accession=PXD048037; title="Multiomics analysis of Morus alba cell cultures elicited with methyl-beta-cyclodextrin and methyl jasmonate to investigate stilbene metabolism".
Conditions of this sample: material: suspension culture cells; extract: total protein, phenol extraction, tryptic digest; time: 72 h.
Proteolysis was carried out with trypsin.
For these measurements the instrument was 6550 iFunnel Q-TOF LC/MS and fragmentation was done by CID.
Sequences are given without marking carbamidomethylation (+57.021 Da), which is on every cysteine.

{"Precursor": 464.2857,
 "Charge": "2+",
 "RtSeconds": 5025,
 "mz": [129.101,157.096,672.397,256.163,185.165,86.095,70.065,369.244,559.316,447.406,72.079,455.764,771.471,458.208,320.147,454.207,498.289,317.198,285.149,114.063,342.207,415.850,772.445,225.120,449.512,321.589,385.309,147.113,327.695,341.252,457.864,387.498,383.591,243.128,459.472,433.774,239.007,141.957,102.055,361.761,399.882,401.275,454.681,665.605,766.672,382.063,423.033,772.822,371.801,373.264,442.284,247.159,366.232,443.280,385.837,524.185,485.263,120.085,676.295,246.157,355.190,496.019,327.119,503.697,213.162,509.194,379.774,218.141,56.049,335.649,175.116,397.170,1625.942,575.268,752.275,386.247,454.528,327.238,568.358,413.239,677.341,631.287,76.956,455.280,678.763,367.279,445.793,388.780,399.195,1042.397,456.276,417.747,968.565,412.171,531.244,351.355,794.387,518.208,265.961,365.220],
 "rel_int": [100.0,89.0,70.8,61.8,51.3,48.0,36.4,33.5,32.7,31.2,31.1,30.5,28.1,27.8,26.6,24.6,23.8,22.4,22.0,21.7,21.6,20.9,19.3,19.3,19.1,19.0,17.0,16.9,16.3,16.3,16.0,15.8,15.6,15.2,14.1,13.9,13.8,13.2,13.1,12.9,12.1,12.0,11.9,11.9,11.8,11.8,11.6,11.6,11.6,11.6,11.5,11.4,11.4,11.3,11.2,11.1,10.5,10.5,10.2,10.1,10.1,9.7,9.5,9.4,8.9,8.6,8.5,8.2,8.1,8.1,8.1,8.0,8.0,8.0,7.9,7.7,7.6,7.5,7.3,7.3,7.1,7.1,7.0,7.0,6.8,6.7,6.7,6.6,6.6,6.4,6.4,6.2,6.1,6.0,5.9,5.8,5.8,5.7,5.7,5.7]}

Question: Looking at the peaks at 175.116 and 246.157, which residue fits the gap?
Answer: The interval measures 71.041 and matches alanine (A), residue mass 71.037.

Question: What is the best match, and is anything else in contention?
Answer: (carb)-IVLELAAR
Est. probability: 90%

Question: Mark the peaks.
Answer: {"a1": 129.101, "b1": 157.096, "y6": 672.397, "b2": 256.163, "immonium L/I": 86.095, "b3": 369.244, "y5": 559.316, "immonium V": 72.079, "precursor-NH3++": 455.764, "y7": 771.471, "b4": 498.289, "y3": 317.198, "y6-H2O++": 327.695, "a3": 341.252, "immonium E": 102.055, "y2": 246.157, "y1": 175.116, "y7++": 386.247, "precursor-H2O++": 455.280}